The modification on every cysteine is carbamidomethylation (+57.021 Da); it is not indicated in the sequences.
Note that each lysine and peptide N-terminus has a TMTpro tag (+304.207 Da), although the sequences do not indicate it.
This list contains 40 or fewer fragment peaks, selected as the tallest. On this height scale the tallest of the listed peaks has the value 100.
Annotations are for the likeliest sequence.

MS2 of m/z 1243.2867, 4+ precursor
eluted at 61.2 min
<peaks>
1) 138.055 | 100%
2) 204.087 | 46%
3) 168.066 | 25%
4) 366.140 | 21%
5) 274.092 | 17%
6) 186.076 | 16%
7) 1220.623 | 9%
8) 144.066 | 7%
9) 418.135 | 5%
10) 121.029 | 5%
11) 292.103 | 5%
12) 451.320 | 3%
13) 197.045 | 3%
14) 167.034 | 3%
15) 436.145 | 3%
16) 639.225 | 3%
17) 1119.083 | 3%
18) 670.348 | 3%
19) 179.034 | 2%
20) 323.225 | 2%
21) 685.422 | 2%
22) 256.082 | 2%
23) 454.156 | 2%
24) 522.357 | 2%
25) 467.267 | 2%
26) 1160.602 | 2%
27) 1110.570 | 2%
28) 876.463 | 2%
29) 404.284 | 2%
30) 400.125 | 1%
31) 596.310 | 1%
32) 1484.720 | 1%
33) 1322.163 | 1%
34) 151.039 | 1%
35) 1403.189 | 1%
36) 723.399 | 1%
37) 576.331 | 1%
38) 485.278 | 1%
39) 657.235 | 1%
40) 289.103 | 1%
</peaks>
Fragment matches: 138.055 -> ox HexNAc fragment; 204.087 -> ox HexNAc; 168.066 -> ox HexNAc-2H2O; 366.140 -> ox HexHexNAc; 274.092 -> ox NeuAc-H2O; 186.076 -> ox HexNAc-H2O; 1220.623 -> Y1^2; 144.066 -> ox HexNAc fragment; 292.103 -> ox NeuAc; 451.320 -> y1; 1119.083 -> Y0^2; 685.422 -> y3; 522.357 -> y2; 876.463 -> b5; 404.284 -> b1; 1322.163 -> Y2^2; 1403.189 -> Y3^2; 657.235 -> ox HexHexNAcNeuAc
ID: VDLEDFEN[+2731.9575]NTAYAK at M+1 (confidence 90%)
Mods: an N-glycan of composition HexNAc5Hex7NeuAc2 on N8; Chemical formula: C191[13C]14H324N26[15N]4O109; Backbone bonds with an ion: 5 of 13; Protein match: Microfibril-associated glycoprotein 4 (MFAP4, P55083); Position in protein: 130-143; Taxon: Homo sapiens; Measured neutral mass: 4969.118 Da (M+1 peak); Order taken from the database: D2-D5, F6-A11

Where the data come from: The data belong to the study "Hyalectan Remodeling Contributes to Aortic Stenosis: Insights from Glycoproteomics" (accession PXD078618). Sample organism: Homo sapiens. Experimental condition: material: aortic valve leaflet; extract: guanidine HCl extract, glycopeptide enriched (HILIC-Z); multiplexed groups: control valve, noncalcified and calcified regions of diseased valve, pooled reference. Proteolytic enzyme: trypsin. Instrument: Orbitrap Ascend (fragmentation by HCD).